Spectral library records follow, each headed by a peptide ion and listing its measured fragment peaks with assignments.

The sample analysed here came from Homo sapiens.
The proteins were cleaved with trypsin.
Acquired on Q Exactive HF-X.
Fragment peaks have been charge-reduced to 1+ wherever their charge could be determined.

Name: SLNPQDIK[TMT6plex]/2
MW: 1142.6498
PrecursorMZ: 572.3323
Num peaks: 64
101.071 6 imm Q
110.071 5
117.102 3
157.097 17
159.113 12
167.081 36
169.133 2
173.150 4
175.119 5
185.092 43
187.108 5
201.123 3 b2
214.222 5
228.134 8
230.170 42 cleaved tag
238.155 4
239.114 2
240.098 5
248.180 3
257.124 4
266.150 22
273.212 2
284.160 11
301.187 7
301.207 4
315.166 3 b3
351.731 3
354.140 3
355.125 6
359.212 4
372.151 3
376.275 100 y1
384.224 2 a4
412.218 6 b4
416.234 17
417.280 3
457.252 5
459.277 3
475.271 4
475.344 8
485.256 3
485.328 3
487.271 4
489.359 52 y2
544.293 5
554.277 3
598.352 4
604.387 37 y3
633.322 2
714.435 6 y4-H2O
715.418 10 y4-NH3
732.445 30 y4
825.467 6
826.450 3
842.493 19
843.477 19
858.433 3
860.504 15
959.572 5
999.664 2
1046.604 7
1052.514 5
1123.551 4
1558.860 4
P(correct): 99%